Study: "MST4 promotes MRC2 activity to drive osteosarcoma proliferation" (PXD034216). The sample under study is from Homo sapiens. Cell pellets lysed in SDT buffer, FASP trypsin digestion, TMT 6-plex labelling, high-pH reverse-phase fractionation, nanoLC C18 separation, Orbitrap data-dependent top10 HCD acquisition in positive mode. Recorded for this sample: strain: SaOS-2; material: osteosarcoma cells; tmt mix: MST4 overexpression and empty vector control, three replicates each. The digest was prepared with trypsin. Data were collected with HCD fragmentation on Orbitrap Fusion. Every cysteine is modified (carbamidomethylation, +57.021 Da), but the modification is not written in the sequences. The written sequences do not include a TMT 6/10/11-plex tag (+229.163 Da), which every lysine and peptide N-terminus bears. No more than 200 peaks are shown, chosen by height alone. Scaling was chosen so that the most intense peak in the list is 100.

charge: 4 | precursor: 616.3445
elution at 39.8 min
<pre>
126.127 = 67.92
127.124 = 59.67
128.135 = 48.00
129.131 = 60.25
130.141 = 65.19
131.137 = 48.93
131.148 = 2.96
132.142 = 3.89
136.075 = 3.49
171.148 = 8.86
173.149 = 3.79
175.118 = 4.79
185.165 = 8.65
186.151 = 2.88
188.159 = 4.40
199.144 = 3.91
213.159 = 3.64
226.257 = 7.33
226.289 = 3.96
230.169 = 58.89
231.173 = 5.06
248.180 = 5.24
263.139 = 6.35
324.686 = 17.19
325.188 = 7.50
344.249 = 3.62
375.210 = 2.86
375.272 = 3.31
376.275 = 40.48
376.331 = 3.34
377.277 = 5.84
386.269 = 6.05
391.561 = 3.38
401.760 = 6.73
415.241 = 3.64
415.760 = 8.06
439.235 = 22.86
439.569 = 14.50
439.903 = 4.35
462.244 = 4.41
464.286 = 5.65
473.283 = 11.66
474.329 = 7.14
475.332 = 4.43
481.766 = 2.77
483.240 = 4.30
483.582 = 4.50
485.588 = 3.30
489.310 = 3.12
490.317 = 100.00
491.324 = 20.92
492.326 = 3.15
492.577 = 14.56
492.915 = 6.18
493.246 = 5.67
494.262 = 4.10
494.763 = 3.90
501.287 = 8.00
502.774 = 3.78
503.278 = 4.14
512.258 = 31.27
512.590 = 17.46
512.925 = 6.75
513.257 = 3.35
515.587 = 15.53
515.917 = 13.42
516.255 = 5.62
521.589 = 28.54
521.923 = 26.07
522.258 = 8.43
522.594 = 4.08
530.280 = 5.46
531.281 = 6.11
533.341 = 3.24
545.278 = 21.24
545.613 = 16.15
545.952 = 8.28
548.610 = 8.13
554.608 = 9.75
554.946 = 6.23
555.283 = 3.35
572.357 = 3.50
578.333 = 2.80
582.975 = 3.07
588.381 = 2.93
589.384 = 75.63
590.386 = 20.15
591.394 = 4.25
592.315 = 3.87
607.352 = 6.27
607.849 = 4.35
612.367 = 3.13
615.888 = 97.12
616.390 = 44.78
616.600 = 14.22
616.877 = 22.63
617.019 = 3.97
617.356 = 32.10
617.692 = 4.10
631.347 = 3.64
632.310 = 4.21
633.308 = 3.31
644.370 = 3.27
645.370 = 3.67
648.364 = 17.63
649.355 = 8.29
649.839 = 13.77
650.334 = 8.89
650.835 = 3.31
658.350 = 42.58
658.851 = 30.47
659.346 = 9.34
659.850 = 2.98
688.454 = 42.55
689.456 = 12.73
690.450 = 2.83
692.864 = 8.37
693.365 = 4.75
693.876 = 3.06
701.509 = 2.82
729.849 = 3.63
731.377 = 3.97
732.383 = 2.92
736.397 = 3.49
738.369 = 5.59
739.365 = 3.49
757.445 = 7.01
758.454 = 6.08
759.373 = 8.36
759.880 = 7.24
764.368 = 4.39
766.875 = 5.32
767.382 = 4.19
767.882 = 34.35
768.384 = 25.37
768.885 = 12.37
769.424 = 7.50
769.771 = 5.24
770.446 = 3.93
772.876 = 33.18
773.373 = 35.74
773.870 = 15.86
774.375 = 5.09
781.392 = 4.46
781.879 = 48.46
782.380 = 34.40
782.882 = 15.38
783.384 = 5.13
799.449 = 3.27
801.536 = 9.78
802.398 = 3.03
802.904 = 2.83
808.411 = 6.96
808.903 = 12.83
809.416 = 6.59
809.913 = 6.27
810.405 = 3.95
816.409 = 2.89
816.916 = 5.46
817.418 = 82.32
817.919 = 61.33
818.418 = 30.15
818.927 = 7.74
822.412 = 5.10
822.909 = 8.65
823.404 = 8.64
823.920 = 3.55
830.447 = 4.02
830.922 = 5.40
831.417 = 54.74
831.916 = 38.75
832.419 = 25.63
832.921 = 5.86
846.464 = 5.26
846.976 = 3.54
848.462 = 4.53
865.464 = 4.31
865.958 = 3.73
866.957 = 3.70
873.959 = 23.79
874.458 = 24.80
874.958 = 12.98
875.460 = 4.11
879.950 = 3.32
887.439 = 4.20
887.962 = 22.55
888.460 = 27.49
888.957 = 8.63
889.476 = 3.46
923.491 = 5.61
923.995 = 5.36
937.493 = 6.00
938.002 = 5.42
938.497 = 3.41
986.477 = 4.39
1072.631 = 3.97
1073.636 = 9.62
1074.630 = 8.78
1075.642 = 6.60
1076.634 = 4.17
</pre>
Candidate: RFDAERPVDCSVIVVNK
Estimated probability: 99%
Modifications: only the fixed ones
Calculated monoisotopic mass: 2461.3517 Da
Precursor error: -1.1 ppm
Share of listed intensity explained: 57%
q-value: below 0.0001
Organism: Homo sapiens
Order taken from the database: A4-R6, P7-D9
Identified fragments: y2 = 490.317; y3 = 589.384; tag reporter = 126.127; tag reporter = 130.141; tag reporter = 129.131; tag reporter = 127.124; tag ion = 230.169; b12++ = 831.417; tag reporter = 131.137; b11++ = 781.879; tag reporter = 128.135; b9++ = 658.350; y4 = 688.454; y1 = 376.275; b12++ iso1 = 831.916; b11-NH3++ = 773.373; b11++ iso1 = 782.380; b11-H2O++ = 772.876; b9++ iso1 = 658.851; b11+++ = 521.589; b13++ iso1 = 888.460; b11+++ iso1 = 521.923; b12++ iso2 = 832.419; b9+++ = 439.235; b13++ = 887.962; y2 iso1 = 491.324; y3 iso1 = 590.386; b3 = 648.364; b3++ = 324.686; b11-NH3++ iso1 = 773.870; b11++ iso2 = 782.882; b10+++ = 492.577; b9+++ iso1 = 439.569; b9-NH3++ = 649.839; y4 iso1 = 689.456; y5 = 801.536; b12+++ = 554.608; b9-NH3++ iso1 = 650.334; internal VV-CO = 171.148; internal VI-CO = 185.165; b12-NH3++ = 822.909; b12-NH3++ iso1 = 823.404; b13++ iso2 = 888.957; b11+++ iso2 = 522.258; b3++ iso1 = 325.188; b12+++ iso1 = 554.946; b10+++ iso1 = 492.915; b1 = 386.269; b14++ = 937.493; b12++ iso3 = 832.921; y1 iso1 = 377.277; b10+++ iso2 = 493.246; b10++ = 738.369; b14++ iso1 = 938.002; b11++ iso3 = 783.384; b12-H2O++ = 822.412; b11-NH3++ iso2 = 774.375; tag ion iso1 = 231.173; b9+++ iso2 = 439.903; y3 iso2 = 591.394; b6++ iso1 = 503.278; b6-NH3++ = 494.262; b11+++ iso3 = 522.594; internal VV = 199.144; b6-NH3++ iso1 = 494.763; tag reporter iso1 = 132.142; b6++ = 502.774; internal VI = 213.159; b3-NH3 = 631.347; b10-NH3++ = 729.849; y3-NH3 = 572.357; b14++ iso2 = 938.497; b12+++ iso2 = 555.283; b9-NH3++ iso2 = 650.835; y12-NH3++ = 799.449; b2 = 533.341; y2 iso2 = 492.326; tag reporter = 131.148